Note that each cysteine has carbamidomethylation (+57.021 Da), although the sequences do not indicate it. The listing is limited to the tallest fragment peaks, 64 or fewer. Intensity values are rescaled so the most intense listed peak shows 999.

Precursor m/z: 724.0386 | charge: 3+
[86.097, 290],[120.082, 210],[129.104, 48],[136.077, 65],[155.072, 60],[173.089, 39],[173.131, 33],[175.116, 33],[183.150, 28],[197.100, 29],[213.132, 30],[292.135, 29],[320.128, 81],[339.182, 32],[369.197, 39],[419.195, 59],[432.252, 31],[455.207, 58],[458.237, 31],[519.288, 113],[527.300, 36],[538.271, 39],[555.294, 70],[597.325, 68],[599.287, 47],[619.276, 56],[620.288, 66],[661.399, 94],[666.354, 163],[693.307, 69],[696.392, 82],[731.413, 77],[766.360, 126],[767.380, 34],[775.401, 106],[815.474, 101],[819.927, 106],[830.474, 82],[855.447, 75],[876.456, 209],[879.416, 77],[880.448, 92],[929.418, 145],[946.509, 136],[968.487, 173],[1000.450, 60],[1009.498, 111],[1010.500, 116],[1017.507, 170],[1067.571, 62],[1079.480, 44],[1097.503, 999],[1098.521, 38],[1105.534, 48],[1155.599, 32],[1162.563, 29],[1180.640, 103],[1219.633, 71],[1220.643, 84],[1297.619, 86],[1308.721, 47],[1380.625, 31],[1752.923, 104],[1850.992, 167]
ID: DGFVLSDGAGALVLEELEHAK
Reliability: 90%
Formula: C96H152N24O33
Error: -0.6 ppm
Explained intensity: 27%
Precursor neutral mass: 2169.094 Da
Residues the ladder does not order: D1-F3, S6-A9, G10-A11, L14-E16, L17-K21
Annotated peaks:
[86.097, 290] "Imm-L/I",[120.082, 210] "Imm-F",[129.104, 48] "y1-H2O",[136.077, 65] "unassigned",[155.072, 60] "unassigned",[173.089, 39] "unassigned",[173.131, 33] "unassigned",[175.116, 33] "unassigned",[183.150, 28] "unassigned",[197.100, 29] "unassigned",[213.132, 30] "unassigned",[292.135, 29] "unassigned",[320.128, 81] "b3",[339.182, 32] "unassigned",[369.197, 39] "unassigned",[419.195, 59] "b4",[432.252, 31] "unassigned",[455.207, 58] "unassigned",[458.237, 31] "unassigned",[519.288, 113] "unassigned",[527.300, 36] "unassigned",[538.271, 39] "unassigned",[555.294, 70] "unassigned",[597.325, 68] "y5",[599.287, 47] "unassigned",[619.276, 56] "unassigned",[620.288, 66] "unassigned",[661.399, 94] "unassigned",[666.354, 163] "unassigned",[693.307, 69] "unassigned",[696.392, 82] "unassigned",[731.413, 77] "unassigned",[766.360, 126] "unassigned",[767.380, 34] "unassigned",[775.401, 106] "unassigned",[815.474, 101] "unassigned",[819.927, 106] "y16^2+",[830.474, 82] "unassigned",[855.447, 75] "unassigned",[876.456, 209] "y17^2+",[879.416, 77] "unassigned",[880.448, 92] "unassigned",[929.418, 145] "unassigned",[946.509, 136] "unassigned",[968.487, 173] "y8",[1000.450, 60] "unassigned",[1009.498, 111] "unassigned",[1010.500, 116] "unassigned",[1017.507, 170] "unassigned",[1067.571, 62] "y9",[1079.480, 44] "unassigned",[1097.503, 999] "unassigned",[1098.521, 38] "unassigned",[1105.534, 48] "unassigned",[1155.599, 32] "unassigned",[1162.563, 29] "unassigned",[1180.640, 103] "y10",[1219.633, 71] "unassigned",[1220.643, 84] "unassigned",[1297.619, 86] "unassigned",[1308.721, 47] "y12",[1380.625, 31] "unassigned",[1752.923, 104] "unassigned",[1850.992, 167] "y18"
Further peaks fit a co-eluting peptide: TAEDYLGETVTEAVITVPAYFNDSQR (4+, m/z 723.10): 619.276: y5 | 693.307: b6 | 929.418: y7 | 1000.450: y8 | 1097.503: y9 | 1297.619: y11 | 1380.625: b13

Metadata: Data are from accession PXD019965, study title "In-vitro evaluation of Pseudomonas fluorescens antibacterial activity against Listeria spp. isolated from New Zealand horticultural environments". Source organism: Pseudomonas fluorescens. Experimental condition: material: cells; medium: BHI broth; time: 24 h growth; extract: whole-cell lysate, tryptic digest. Proteins were proteolysed with trypsin. Instrument | TripleTOF 6600.